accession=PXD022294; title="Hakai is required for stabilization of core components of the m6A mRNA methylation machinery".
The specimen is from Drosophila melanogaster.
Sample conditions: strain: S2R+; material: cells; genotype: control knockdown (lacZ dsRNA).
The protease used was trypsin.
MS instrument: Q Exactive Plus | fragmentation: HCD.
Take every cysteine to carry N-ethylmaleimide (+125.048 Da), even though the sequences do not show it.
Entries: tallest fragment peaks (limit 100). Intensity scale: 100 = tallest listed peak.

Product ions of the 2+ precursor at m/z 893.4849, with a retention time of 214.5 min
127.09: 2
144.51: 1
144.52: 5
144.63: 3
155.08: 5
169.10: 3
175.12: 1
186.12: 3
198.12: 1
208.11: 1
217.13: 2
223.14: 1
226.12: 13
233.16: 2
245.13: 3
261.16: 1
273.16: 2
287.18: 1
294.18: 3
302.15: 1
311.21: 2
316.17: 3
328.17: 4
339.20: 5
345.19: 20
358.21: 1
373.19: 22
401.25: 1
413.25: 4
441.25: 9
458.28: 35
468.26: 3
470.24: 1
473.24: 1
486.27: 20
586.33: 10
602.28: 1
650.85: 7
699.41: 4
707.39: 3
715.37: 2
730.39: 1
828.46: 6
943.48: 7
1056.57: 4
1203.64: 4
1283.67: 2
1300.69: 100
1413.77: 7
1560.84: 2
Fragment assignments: 127.09 is a(2), 155.08 is b(2), 169.10 is int(PA), 175.12 is y(1), 198.12 is a(3), 208.11 is b(3)-H2O, 217.13 is int(PF-CO), 226.12 is b(3), 233.16 is int(FI-CO), 245.13 is int(PF), 261.16 is int(FI), 316.17 is int(PAF), 345.19 is a(4), 358.21 is int(FIP), 373.19 is b(4), 458.28 is a(5), 468.26 is b(5)-H2O, 473.24 is int(PFID), 486.27 is b(5), 586.33 is y(5), 602.28 is int(PFIDE), 650.85 is y(11) 2+, 699.41 is y(6), 707.39 is y(12) 2+, 715.37 is int(PFIDEL), 730.39 is b(7), 828.46 is y(7), 943.48 is y(8), 1056.57 is y(9), 1203.64 is y(10), 1283.67 is y(11)-NH3, 1300.69 is y(11), 1413.77 is y(12), 1560.84 is y(13)
Assignment: GPAFIPFIDELPSLNR, probability 90%
Molecular formula: C84H128N20O23
Calculated mass: 1784.9461 Da
Explained intensity: 86%
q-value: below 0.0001
Protein: Elongation factor 1 alpha-like factor (eRF3, P91944)
Protein positions: 404-419
Stretches of unproven order: G1-P2, P12-N15